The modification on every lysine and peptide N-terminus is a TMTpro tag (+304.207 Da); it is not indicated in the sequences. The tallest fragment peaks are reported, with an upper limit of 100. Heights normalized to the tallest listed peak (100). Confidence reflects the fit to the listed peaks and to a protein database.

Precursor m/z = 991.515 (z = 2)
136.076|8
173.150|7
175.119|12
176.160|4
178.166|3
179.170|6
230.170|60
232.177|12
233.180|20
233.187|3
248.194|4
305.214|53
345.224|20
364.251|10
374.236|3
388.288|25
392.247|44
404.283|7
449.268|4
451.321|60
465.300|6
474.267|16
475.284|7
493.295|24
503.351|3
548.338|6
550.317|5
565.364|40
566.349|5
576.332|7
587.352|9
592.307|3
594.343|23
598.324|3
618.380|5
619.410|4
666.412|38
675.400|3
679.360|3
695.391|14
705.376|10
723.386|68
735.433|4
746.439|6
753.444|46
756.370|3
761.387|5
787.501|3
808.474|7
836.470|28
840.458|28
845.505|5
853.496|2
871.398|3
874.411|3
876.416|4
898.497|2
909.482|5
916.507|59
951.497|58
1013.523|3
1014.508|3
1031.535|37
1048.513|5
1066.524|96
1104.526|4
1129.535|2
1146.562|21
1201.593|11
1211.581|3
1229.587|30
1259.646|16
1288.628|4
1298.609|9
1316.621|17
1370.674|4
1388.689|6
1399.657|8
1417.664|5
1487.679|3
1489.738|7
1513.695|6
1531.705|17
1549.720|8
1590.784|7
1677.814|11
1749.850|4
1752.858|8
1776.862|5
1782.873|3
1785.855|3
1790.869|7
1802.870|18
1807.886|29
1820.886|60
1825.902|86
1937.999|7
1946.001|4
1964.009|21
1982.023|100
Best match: STTELDDYSTNK [very strong, 99%]
Elemental formula: C72[13C]14H138N16[15N]4O32 | Theoretical neutral mass: 1981.0137 Da | Organism: Homo sapiens | Precursor neutral mass: 1981.015 Da | Stretches of unproven order: none
Fragment matches:
- imm Y, 136.076
- tag ion, 305.214
- a1+, 364.251
- b1+, 392.247
- y1+, 451.321
- a2+, 465.300
- b2-H2O+, 475.284
- b2+, 493.295
- y2-NH3+, 548.338
- y2+, 565.364
- a3+, 566.349
- b3-H2O+, 576.332
- b3+, 594.343
- y3+, 666.412
- a4+, 695.391
- b4-H2O+, 705.376
- b4+, 723.386
- y4-H2O+, 735.433
- y4+, 753.444
- a5+, 808.474
- b5+, 836.470
- y5-H2O+, 898.497
- y5+, 916.507
- b6+, 951.497
- y6-H2O+, 1013.523
- y6-NH3+, 1014.508
- y6+, 1031.535
- b7-H2O+, 1048.513
- b7+, 1066.524
- y7-NH3+, 1129.535
- y7+, 1146.562
- a8+, 1201.593
- b8-H2O+, 1211.581
- b8+, 1229.587
- y8+, 1259.646
- a9+, 1288.628
- b9-H2O+, 1298.609
- b9+, 1316.621
- y9-H2O+, 1370.674
- y9+, 1388.689
- b10-H2O+, 1399.657
- b10+, 1417.664
- y10+, 1489.738
- b11-H2O+, 1513.695
- b11+, 1531.705
- y11+, 1590.784
- prec+, 1982.023

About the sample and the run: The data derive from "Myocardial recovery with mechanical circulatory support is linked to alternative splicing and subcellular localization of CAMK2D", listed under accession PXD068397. The biological source of the sample is Homo sapiens. Enzyme: trypsin. Recorded on Q Exactive HF-X. Processing: isotope clusters collapsed and converted to charge 1; other peaks left as measured.